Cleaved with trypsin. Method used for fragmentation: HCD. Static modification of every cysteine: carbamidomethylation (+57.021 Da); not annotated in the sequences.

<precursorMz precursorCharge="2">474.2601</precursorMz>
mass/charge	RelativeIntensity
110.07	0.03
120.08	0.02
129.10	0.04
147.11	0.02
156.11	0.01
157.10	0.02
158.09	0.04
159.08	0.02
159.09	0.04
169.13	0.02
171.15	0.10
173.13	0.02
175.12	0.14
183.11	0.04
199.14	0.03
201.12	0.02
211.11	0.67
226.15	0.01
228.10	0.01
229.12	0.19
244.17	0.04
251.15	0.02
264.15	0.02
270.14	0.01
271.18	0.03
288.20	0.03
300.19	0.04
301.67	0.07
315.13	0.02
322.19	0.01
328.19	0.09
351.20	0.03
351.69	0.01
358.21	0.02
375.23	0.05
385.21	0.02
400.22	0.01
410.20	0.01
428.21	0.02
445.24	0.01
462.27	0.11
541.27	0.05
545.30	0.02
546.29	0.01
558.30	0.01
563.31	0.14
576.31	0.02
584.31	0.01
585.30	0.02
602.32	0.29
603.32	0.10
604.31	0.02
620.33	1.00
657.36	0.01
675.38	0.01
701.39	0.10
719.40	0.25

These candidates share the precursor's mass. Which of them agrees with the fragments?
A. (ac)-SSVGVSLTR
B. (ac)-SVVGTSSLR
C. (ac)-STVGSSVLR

B, that is, (ac)-SVVGTSSLR.

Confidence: very high, 99%
Explained peaks: y1 175.12 | y2 288.20 | y3 375.23 | y4 462.27 | y5 563.31 | y6 620.33 | y7 719.40 | b2 229.12 | b3 328.19 | b4 385.21 | y1-NH3 158.09 | y2-NH3 271.18 | y3-NH3 358.21 | y4-NH3 445.24 | y5-H2O 545.30 | y6-H2O 602.32 | y6-H2O++ 301.67 | y7-H2O 701.39 | y7-H2O++ 351.20 | y7-NH3++ 351.69 | b2-H2O 211.11 | a2 201.12 | a3 300.19 | internal VG-CO 129.10 | internal VG 157.10 | internal GT 159.08 | internal VV-CO 171.15 | internal VV 199.14